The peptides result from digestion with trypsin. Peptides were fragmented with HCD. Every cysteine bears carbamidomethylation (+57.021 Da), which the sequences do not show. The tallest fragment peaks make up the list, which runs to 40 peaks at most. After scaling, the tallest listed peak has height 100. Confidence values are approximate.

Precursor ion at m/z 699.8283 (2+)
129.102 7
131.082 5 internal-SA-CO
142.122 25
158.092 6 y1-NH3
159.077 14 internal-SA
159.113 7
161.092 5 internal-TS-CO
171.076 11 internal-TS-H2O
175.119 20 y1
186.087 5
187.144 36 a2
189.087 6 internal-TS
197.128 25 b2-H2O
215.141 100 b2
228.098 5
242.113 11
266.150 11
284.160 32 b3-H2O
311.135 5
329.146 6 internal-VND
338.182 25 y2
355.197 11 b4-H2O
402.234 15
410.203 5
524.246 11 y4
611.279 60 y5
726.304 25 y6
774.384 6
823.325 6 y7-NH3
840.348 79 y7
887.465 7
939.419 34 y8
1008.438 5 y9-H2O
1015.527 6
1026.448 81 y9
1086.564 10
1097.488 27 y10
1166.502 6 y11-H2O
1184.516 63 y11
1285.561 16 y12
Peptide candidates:
* ITSASVNDSGEYR | 99%
Molecular formula: C57H91N17O24
Theoretical neutral mass: 1397.6423 Da
Share of listed intensity explained: 85%
Bond coverage: 11 of 12
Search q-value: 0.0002